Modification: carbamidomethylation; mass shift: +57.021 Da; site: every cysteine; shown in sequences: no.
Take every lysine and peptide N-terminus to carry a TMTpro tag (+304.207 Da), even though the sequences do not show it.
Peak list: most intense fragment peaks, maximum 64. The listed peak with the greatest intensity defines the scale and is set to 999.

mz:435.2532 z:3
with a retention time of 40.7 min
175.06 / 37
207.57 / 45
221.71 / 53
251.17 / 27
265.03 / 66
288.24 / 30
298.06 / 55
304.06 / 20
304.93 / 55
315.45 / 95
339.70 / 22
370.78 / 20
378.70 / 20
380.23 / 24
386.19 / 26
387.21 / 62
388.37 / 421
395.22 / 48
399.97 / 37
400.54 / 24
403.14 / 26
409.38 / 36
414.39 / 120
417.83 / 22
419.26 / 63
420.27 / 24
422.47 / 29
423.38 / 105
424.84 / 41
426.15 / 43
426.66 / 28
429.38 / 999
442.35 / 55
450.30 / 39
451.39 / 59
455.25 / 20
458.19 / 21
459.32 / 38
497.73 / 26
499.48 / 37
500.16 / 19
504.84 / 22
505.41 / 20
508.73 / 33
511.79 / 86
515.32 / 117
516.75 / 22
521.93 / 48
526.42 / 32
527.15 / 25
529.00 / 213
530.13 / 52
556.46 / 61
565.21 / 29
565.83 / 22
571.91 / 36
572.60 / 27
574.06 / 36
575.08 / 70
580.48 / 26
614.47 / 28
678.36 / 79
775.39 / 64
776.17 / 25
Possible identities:
  HSPYQVLR, 99%
Modified residues: only the fixed ones; Formula: C53[13C]7H95N15[15N]2O15; Monoisotopic mass: 1302.7369 Da; Precursor error: +0.7 ppm; Share of listed intensity explained: 45%; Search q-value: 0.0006; Species: Mus musculus; Order taken from the database: H1-S2
Peak labels: 175.06 = y1 +R, 288.24 = y2 +L, 387.21 = y3 +V, 515.32 = y4 +Q, 678.36 = y5 +Y, 339.70 = y5 2+, 775.39 = y6 +P, 388.37 = y6 2+, 395.22 = b4 2+, 429.38 = p-H2O 3+

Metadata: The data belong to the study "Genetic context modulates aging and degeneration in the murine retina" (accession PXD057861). Species sampled: Mus musculus. Recorded for this sample: material: retina; mixed conditions: nine mouse strains at 4, 12 and 18 months, both sexes, plus pooled carrier channel. Protein digestion was performed with trypsin. Recorded with CID fragmentation (instrument: Orbitrap Eclipse). Fragment masses are of low resolution, good to about 0.5 m/z.